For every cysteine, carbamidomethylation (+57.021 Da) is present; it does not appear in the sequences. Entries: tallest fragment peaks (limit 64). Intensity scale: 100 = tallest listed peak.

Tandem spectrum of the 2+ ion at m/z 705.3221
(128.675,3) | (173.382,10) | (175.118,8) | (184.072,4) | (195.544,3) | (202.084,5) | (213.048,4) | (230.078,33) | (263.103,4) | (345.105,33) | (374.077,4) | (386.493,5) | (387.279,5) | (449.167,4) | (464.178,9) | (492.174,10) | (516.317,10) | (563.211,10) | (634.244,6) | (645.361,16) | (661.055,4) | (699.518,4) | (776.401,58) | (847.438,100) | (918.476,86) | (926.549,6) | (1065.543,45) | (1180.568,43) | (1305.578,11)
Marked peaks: y1+ +R at 175.118, y4+ +EVL at 516.317, y5+ +E at 645.361, y6+ +M at 776.401, y7+ +A at 847.438, y8+ +A at 918.476, y9+ +F at 1065.543, y10+ +D at 1180.568, b2+ +ND at 230.078, b3+ +D at 345.105, b4+ +F at 492.174, b5+ +A at 563.211, b6+ +A at 634.244, b2-NH3+ at 213.048, a2+ at 202.084, a4+ at 464.178, internal DF at 263.103, internal DDFA at 449.167
Candidate peptides:
1. NDDFAAMEEVLR	0.99
Mods: none | Intensity explained: 89% | Protein's organism: Ferrimicrobium acidiphilum | Order not shown by the fragments: N1-D2, E9-L11

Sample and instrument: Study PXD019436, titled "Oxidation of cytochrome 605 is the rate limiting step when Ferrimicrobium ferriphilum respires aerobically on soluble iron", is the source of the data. Species sampled: Ferrimicrobium acidiphilum DSM 19497. Sample details: strain: DSM 19497; material: cells. Protein cleavage by trypsin. Fragment spectra were generated by HCD and measured on Orbitrap Fusion.